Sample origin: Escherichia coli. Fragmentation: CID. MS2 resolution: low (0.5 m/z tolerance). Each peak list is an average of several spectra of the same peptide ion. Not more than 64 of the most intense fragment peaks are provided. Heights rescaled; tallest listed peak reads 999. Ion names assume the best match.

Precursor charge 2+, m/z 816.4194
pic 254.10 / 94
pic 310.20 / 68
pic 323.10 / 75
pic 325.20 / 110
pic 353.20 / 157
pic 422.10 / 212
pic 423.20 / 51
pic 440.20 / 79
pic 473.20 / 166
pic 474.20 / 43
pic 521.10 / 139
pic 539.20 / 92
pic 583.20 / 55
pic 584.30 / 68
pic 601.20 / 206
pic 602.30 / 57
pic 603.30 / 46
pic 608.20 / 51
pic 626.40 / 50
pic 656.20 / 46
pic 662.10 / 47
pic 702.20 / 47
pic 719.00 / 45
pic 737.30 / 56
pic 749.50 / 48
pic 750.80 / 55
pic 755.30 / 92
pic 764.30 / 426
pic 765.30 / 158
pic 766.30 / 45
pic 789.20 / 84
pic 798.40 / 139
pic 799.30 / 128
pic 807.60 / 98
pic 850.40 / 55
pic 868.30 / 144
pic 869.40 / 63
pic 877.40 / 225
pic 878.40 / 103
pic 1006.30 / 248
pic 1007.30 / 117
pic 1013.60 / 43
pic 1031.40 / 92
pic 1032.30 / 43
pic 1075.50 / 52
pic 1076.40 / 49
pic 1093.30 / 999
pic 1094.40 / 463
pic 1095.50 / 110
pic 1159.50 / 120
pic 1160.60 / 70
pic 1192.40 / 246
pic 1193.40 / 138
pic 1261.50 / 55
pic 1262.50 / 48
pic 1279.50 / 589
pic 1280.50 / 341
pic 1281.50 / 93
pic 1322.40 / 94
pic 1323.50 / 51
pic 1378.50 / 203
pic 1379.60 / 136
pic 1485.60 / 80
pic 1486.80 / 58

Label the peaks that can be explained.
310.20 → y2
473.20 → y3
601.20 → y4
764.30 → y5
877.40 → y6
1006.30 → y7
1093.30 → y8
1192.40 → y9
1279.50 → y10
1378.50 → y11
254.10 → b3
353.20 → b4
440.20 → b5
539.20 → b6
626.40 → b7
755.30 → b8
868.30 → b9
1031.40 → b10
1159.50 → b11
1322.40 → b12
1485.60 → b13
583.20 → y4-18
584.30 → y4-17
1075.50 → y8-18
1261.50 → y10-18
422.10 → b5-18
521.10 → b6-18
608.20 → b7-18
737.30 → b8-18
850.40 → b9-18
1013.60 → b10-18
325.20 → a4
807.60 → p-18(2+)
423.20 → b5-18 iso1
474.20 → y3 iso1
602.30 → y4 iso1
765.30 → y5 iso1
869.40 → b9 iso1
878.40 → y6 iso1
1007.30 → y7 iso1
1032.30 → b10 iso1
1094.40 → y8 iso1
1160.60 → b11 iso1
1193.40 → y9 iso1
1280.50 → y10 iso1
1323.50 → b12 iso1
1379.60 → y11 iso1

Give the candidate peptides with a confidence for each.
PGVVSVSEIYQYYK [99%]

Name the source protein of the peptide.
Transaldolase B (talB, P0A870), residues 201 to 214.